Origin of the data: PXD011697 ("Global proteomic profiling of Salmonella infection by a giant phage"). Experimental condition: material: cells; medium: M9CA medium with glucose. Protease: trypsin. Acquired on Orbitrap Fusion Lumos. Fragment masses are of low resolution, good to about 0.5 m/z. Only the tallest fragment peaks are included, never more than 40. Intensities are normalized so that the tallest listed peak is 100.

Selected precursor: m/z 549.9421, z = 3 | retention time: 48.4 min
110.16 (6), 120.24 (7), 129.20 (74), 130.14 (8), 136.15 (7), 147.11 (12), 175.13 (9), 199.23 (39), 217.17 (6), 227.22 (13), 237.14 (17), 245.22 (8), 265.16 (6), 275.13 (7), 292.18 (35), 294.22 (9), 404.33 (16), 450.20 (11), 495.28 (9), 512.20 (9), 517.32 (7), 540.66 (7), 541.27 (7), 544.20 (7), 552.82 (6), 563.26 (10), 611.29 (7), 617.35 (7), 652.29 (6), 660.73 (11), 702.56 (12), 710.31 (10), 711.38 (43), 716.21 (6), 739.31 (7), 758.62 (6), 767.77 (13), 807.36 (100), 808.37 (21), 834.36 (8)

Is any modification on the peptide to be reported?
Yes, modified as follows: dioxidation on W11.

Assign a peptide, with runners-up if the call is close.
1) ILTSENNHQVW[Dioxidation]FK 90%

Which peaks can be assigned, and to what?
H immonium 110.16, y1-H2O 129.20, y1 147.11, a2 199.23, b2 227.22, y2 294.22, y3 512.20, y8++ 552.82, y4 611.29, y9++ 617.35, y10++ 660.73, y11-H2O++ 702.56, y11++ 711.38, y5 739.31, y12++ 767.77

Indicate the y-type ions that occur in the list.
y1, y2, y3, y4, y5, y8, y9, y10, y11 and y12.

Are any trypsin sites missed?
No.

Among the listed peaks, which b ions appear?
b2.

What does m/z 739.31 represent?
Peak m/z 739.31 -> y5: the last 5 residues (QVWFK), charge 1+.